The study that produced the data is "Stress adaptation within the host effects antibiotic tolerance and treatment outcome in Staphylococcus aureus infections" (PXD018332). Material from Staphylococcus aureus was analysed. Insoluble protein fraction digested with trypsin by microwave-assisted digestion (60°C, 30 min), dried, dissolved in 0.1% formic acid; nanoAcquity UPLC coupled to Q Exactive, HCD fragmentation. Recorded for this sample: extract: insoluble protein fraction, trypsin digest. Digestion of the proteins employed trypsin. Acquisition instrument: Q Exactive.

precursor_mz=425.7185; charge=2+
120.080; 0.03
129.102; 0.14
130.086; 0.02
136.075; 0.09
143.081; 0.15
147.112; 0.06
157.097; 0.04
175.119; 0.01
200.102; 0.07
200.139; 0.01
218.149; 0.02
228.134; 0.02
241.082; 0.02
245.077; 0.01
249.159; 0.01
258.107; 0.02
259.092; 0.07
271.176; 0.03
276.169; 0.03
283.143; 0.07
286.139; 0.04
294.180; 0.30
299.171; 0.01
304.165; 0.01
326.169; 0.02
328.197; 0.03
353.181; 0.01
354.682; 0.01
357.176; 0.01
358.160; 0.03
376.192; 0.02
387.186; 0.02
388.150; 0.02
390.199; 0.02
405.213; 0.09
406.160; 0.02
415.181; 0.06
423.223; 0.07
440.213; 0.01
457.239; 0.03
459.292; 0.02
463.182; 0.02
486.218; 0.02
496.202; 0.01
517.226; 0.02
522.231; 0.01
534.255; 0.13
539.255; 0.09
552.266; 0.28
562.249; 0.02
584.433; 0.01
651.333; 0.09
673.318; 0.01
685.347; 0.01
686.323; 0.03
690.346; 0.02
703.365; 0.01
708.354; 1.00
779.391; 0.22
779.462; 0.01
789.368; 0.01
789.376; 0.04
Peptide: AAGVEEFK 0.99
Mods: none | Formula: C38H59N9O13 | Theoretical neutral mass: 849.4232 Da | Mass error: -0.9 ppm | Explained intensity: 81% | Cleavages seen: 7 of 7 | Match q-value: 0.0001 | Measured neutral mass: 849.422 Da | Residues the ladder does not order: none
Labelled peaks: {"147.11": "y1 +K", "294.18": "y2 +F", "423.22": "y3 +E", "552.27": "y4 +E", "651.33": "y5 +V", "326.17": "y5++", "708.35": "y6 +G", "354.68": "y6++", "779.39": "y7 +A", "390.20": "y7++", "143.08": "b2 +AA", "200.10": "b3 +G", "299.17": "b4 +V", "129.10": "y1-H2O", "130.09": "y1-NH3", "276.17": "y2-H2O", "405.21": "y3-H2O", "534.26": "y4-H2O", "690.35": "y6-H2O", "271.18": "a4", "157.10": "int. GV", "228.13": "int. AGV", "241.08": "int. EE-H2O", "259.09": "int. EE", "286.14": "int. GVE", "357.18": "int. AGVE", "358.16": "int. VEE", "388.15": "int. EEF-H2O", "406.16": "int. EEF", "415.18": "int. GVEE", "120.08": "immonium F"}